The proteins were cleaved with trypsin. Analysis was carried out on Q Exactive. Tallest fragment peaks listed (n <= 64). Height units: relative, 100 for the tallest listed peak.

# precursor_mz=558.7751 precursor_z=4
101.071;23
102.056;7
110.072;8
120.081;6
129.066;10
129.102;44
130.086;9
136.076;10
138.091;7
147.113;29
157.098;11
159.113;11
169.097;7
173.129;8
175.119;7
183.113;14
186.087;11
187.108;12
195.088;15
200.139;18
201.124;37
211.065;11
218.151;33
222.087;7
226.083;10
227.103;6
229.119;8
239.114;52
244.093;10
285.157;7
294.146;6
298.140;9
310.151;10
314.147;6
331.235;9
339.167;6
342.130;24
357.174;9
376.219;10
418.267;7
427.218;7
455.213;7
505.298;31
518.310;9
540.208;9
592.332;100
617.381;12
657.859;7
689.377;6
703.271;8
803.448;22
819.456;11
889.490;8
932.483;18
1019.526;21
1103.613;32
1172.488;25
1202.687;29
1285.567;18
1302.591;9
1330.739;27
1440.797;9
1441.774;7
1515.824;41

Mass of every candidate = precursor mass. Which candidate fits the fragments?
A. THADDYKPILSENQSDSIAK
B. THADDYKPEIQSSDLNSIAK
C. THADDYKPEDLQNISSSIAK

(C)
Per candidate, the matched b and y ions number 8 for A, 8 for B and 13 for C.

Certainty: high, 99%
What each peak is:
101.071: immonium Q
102.056: immonium E
110.072: immonium H
129.102: y1-H2O+
130.086: y1-NH3+
136.076: immonium Y
147.113: y1+
200.139: y2-H2O+
201.124: y2-NH3+
218.151: y2+
239.114: b2+
310.151: b3+
331.235: y3+
342.130: int. PED
418.267: y4+
455.213: int. PEDL
505.298: y5+
540.208: b5+
592.332: y6+
703.271: b6+
819.456: y8+
1172.488: b10+
1285.567: b11+